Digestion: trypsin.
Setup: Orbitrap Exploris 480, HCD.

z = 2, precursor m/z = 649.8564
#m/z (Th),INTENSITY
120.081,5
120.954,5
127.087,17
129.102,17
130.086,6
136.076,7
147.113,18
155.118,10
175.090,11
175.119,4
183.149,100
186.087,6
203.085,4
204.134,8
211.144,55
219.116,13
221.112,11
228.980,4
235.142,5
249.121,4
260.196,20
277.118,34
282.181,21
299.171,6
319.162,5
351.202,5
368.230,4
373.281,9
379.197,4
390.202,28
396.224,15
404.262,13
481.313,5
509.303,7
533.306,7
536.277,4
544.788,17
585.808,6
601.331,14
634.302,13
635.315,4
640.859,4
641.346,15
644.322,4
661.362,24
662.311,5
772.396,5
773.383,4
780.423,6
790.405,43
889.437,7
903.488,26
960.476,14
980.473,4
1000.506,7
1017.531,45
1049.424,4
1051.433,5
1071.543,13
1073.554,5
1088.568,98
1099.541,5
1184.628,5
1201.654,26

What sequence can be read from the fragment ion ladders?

Converting the precursor at m/z 649.8564 (2+) to neutral mass gives 1297.698 Da.

From the C-terminus, the y series, with water plus one proton (19.018) as its origin:
y1 147.113: +128.095 = K
y3 404.262: +257.149 = a gap that may be E + K, or R + T (this step gives no order)
y4 533.306: +129.044 = E
y5 661.362: +128.056 = Q
y6 790.405: +129.043 = E
y7 903.488: +113.083 = L/I
y8 1017.531: +114.043 = N
y9 1088.568: +71.037 = A
y10 1201.654: +113.086 = L/I
Spacing between the final y ion and MH+: 97.05 = P

b-ion series, N-terminus onward, starting at 1.007 (a proton):
b2 211.144: +210.137 = a gap that may be L/I + P (this step gives no order)
b3 282.181: +71.037 = A
b4 396.224: +114.043 = N
b5 509.303: +113.079 = L/I

Reading, N- to C-terminus: PLANLEQE(257.149 Da)K (unresolved stretches are given as masses). Each L may be isoleucine.

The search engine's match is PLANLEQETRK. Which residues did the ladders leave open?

TR accounts for the 257.149 gap (calc. 257.149).
Total: 1297.699 Da calculated, 1297.698 Da from the precursor.

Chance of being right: 0.99
Fragment assignments:
129.102 → y1-H2O+
130.086 → y1-NH3+
147.113 → y1+
183.149 → a2+
186.087 → int(AN)
211.144 → b2+
282.181 → b3+
299.171 → int(LAN)
368.230 → a4+
379.197 → b4-NH3+
396.224 → b4+
404.262 → y3+
481.313 → a5+
509.303 → b5+
533.306 → y4+
536.277 → y9-NH3++
544.788 → y9++
601.331 → y10++
641.346 → parent-NH3++
661.362 → y5+
772.396 → y6-H2O+
773.383 → y6-NH3+
790.405 → y6+
903.488 → y7+
1000.506 → y8-NH3+
1017.531 → y8+
1071.543 → y9-NH3+
1088.568 → y9+
1184.628 → y10-NH3+
1201.654 → y10+